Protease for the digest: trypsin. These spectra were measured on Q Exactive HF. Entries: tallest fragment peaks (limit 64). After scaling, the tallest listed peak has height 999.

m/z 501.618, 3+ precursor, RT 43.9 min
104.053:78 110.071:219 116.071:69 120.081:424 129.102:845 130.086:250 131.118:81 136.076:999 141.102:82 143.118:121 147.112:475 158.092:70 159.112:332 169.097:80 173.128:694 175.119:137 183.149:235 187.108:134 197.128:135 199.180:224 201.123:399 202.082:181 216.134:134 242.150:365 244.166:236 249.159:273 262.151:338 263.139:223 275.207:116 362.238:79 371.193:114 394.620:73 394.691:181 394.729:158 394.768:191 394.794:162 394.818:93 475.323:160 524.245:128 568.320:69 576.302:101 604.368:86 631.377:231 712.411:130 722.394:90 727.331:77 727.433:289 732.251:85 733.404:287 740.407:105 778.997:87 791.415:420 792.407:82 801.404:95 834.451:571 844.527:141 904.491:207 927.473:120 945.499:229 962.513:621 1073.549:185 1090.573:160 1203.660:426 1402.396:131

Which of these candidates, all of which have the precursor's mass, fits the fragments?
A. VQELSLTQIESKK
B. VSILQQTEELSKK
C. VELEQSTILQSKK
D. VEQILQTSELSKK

B, that is, VSILQQTEELSKK.

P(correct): 99%
Annotation: 147.112 = y1 | 275.207 = y2 | 362.238 = y3 | 475.323 = y4 | 604.368 = y5 | 733.404 = y6 | 834.451 = y7 | 962.513 = y8 | 1090.573 = y9 | 1203.660 = y10 | 187.108 = b2 | 129.102 = y1-H2O | 130.086 = y1-NH3 | 1073.549 = y9-NH3 | 169.097 = b2-H2O | 159.112 = a2